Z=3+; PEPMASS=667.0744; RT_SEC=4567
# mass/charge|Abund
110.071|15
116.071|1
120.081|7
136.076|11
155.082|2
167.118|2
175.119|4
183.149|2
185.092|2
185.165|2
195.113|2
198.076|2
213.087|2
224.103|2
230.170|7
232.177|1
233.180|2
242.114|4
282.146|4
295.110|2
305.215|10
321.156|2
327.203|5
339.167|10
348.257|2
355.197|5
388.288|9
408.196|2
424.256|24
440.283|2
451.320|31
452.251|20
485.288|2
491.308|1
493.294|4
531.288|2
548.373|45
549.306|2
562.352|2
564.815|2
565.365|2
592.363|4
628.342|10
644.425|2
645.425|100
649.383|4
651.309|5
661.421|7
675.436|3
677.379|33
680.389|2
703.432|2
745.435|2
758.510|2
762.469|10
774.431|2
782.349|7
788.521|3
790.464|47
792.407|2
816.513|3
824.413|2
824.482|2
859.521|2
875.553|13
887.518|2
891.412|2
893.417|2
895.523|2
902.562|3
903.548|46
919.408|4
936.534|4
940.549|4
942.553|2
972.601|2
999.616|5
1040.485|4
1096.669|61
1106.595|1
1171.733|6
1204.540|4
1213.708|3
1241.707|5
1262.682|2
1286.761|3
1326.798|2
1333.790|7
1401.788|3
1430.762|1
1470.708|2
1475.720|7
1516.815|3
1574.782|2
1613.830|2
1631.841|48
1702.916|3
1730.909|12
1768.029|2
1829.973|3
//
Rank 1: DK[TMTpro]ELLPPSGLPPK[TMTpro]
Certainty: firm, 99%
PTMs: a TMTpro tag on K2 and a TMTpro tag on K13 | Molecular formula: C80[13C]14H157N17[15N]4O25 | Calculated monoisotopic mass: 1998.2011 Da | Explained intensity: 61% | Measured neutral mass: 1998.201 Da | Residues whose order the peaks leave open: D1-E3, S8-G9
What each peak is:
451.32  y1
548.37  y2
645.43  y3
758.51  y4
902.56  y6
999.62  y7
1096.67  y8
677.38  b3
790.46  b4
903.55  b5
1241.71  b9
491.31  y7-H2O++
649.38  a3
762.47  a4
875.55  a5
1213.71  a9
167.12  PP-CO internal
185.09  PS internal
195.11  PP internal
224.10  PSG-H2O internal
242.11  PSG internal
282.15  PPS internal
339.17  PPSG internal
355.20  PSGL internal
452.25  PPSGL internal
549.31  PPSGLP internal
562.35  K[TMTpro]E internal
675.44  K[TMTpro]EL internal
788.52  K[TMTpro]ELL internal
305.22  cleaved tag

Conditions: Taxonomy: Rattus norvegicus. Sample conditions: material: hippocampus; time: young adult (8 weeks old at start); tmt mix: ethanol gavage and water gavage rats; fraction: 3. Protease for the digest: trypsin. Mass spectrometer: Q Exactive HF.